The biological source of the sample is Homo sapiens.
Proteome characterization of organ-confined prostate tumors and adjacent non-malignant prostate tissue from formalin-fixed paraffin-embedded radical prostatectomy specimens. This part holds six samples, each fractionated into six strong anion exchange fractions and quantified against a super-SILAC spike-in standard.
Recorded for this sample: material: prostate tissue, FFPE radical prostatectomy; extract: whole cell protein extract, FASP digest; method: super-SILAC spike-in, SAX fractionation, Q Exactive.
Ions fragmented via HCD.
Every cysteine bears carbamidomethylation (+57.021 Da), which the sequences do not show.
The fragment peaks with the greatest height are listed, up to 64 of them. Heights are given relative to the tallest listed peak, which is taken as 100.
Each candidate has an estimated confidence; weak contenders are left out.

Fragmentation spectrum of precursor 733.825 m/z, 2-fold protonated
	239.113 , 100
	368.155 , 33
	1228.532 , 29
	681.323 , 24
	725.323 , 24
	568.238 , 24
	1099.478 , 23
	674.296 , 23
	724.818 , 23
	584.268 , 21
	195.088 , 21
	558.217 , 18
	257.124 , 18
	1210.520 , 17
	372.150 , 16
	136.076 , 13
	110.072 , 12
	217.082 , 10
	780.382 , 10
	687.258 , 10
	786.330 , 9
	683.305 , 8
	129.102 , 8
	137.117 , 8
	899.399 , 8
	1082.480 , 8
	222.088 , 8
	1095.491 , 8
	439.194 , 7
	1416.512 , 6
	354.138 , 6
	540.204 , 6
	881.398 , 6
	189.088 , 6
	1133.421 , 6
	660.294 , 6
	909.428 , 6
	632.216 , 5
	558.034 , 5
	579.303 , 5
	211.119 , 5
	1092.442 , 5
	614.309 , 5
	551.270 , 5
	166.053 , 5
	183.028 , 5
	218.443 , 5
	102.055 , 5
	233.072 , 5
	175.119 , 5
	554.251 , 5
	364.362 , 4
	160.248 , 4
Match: THEAEIVEGEN[+0.9840]HT
How sure: firm, 99%
Mods: deamidation on N11
Matched intensity: 73%
Organism: Homo sapiens
Precursor neutral mass: 1465.635 Da
Residues the ladder does not order: G9-E10
Peak identities:
	239.113 , 100 <b2>
	368.155 , 33 <b3>
	1228.532 , 29 <y11>
	681.323 , 24 <b6>
	725.323 , 24 <precursor-NH3 2+>
	568.238 , 24 <b5>
	1099.478 , 23 <y10>
	674.296 , 23 <b12 2+>
	724.818 , 23 <precursor-H2O 2+>
	584.268 , 21 <none>
	195.088 , 21 <none>
	558.217 , 18 <y5>
	257.124 , 18 <y2>
	1210.520 , 17 <b11>
	372.150 , 16 <y3>
	136.076 , 13 <none>
	110.072 , 12 <imm. H>
	217.082 , 10 <none>
	780.382 , 10 <b7>
	687.258 , 10 <y6>
	786.330 , 9 <y7>
	683.305 , 8 <y12 2+>
	129.102 , 8 <none>
	137.117 , 8 <none>
	899.399 , 8 <y8>
	1082.480 , 8 <y10-NH3>
	222.088 , 8 <none>
	1095.491 , 8 <b10>
	439.194 , 7 <b4>
	1416.512 , 6 <none>
	354.138 , 6 <y3-H2O>
	540.204 , 6 <y5-H2O>
	881.398 , 6 <y8-H2O>
	189.088 , 6 <none>
	1133.421 , 6 <none>
	660.294 , 6 <none>
	909.428 , 6 <b8>
	632.216 , 5 <none>
	558.034 , 5 <none>
	579.303 , 5 <none>
	211.119 , 5 <a2>
	1092.442 , 5 <none>
	614.309 , 5 <none>
	551.270 , 5 <none>
	166.053 , 5 <none>
	183.028 , 5 <none>
	218.443 , 5 <none>
	102.055 , 5 <y1-H2O>
	233.072 , 5 <none>
	175.119 , 5 <none>
	554.251 , 5 <none>
	364.362 , 4 <none>
	160.248 , 4 <none>